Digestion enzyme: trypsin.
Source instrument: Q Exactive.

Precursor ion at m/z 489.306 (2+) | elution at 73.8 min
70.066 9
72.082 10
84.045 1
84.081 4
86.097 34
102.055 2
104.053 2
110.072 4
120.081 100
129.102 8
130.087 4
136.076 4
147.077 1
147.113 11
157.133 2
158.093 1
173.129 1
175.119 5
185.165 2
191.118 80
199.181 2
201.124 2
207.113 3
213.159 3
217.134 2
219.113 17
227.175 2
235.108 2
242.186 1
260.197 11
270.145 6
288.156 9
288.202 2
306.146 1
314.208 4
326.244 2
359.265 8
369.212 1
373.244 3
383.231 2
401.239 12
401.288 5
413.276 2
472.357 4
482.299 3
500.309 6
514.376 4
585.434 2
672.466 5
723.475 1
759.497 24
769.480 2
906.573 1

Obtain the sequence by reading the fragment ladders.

The precursor ion (m/z 489.306, charge 2+) has a neutral mass of 976.597 Da.

The y series goes from the C-terminus, and its starting value is water plus a proton (19.018):
y1 147.113: +128.095 = K
y2 260.197: +113.084 = L/I
y3 359.265: +99.068 = V
y5 585.434: +226.169 = perhaps L/I + L/I
y6 672.466: +87.032 = S
y7 759.497: +87.031 = S
y8 906.573: +147.076 = F
MH+ - last y ion: 71.03 = A

b ladder as read from the N-terminus, with a proton (1.007) as the base:
b2 219.113: +218.106 = possibly A + F (order not shown)
b3 306.146: +87.033 = S

The steps fix AFSS[226.169]VLK, where a mass stands for residues that they leave open. L is written for L/I.

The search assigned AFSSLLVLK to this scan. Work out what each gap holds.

LL weighs 226.168, for the gap of 226.169.
The whole peptide comes to 976.596 Da, against 976.597 measured.

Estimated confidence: 99%
Peak assignments:
147.113: y1
260.197: y2
359.265: y3
585.434: y5
672.466: y6
759.497: y7
906.573: y8
219.113: b2
306.146: b3
129.102: y1-H2O
130.087: y1-NH3
242.186: y2-H2O
191.118: a2
173.129: int(SL-CO)
185.165: int(LV-CO)
199.181: int(LL-CO)
201.124: int(SL)
207.113: int(FS-CO)
213.159: int(LV)
227.175: int(LL)
235.108: int(FS)
270.145: int(SSL-H2O)
288.156: int(SSL)
314.208: int(SLL)
326.244: int(LLV)
401.239: int(SSLL)
413.276: int(SLLV)
72.082: Imm-V
84.081: Imm-K-NH3
86.097: Imm-L/I
120.081: Imm-F